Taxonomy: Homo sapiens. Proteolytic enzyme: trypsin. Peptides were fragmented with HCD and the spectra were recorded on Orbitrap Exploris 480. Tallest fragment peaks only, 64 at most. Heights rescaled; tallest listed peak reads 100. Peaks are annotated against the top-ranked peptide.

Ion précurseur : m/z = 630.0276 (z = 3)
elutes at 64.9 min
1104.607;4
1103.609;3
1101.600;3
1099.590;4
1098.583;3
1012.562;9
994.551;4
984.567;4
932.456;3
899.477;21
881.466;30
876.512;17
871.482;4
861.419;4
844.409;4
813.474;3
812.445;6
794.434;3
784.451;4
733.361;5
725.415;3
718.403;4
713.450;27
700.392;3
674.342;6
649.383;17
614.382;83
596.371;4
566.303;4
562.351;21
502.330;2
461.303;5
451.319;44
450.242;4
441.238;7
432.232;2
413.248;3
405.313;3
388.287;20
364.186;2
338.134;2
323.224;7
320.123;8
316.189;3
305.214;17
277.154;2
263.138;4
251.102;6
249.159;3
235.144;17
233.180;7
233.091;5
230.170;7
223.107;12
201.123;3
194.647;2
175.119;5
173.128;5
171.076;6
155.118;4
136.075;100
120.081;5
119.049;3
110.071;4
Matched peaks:
136.075 → imm. Y
173.128 → int(SI-CO)
201.123 → int(SI)
223.107 → int(SY-CO)
233.091 → int(SY-H2O)
235.144 → int(YV-CO)
249.159 → int(IY-CO)
251.102 → int(SY)
263.138 → int(YV)
277.154 → int(IY)
305.214 → intact tag
316.189 → b3-H2O²⁺
320.123 → int(SYS-H2O)
338.134 → int(SYS)
364.186 → int(YSI)
405.313 → a1
441.238 → b5-H2O²⁺
450.242 → b5²⁺
451.319 → y1
562.351 → b2
596.371 → y2-H2O
614.382 → y2
649.383 → b3
713.450 → y3
784.451 → a4
794.434 → b4-H2O
812.445 → b4
871.482 → a5
876.512 → y4
881.466 → b5-H2O
899.477 → b5
984.567 → a6
994.551 → b6-H2O
1012.562 → b6
Putative peptide: K[TMTpro]ESYSIYVYK[TMTpro]
Estimated probability: 95%
Modified residues: a TMTpro tag on K1 and a TMTpro tag on K10; Theoretical neutral mass: 1887.0639 Da; Intensity explained: 78%; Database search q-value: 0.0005; Measured neutral mass: 1887.061 Da; Order taken from the database: K1-E2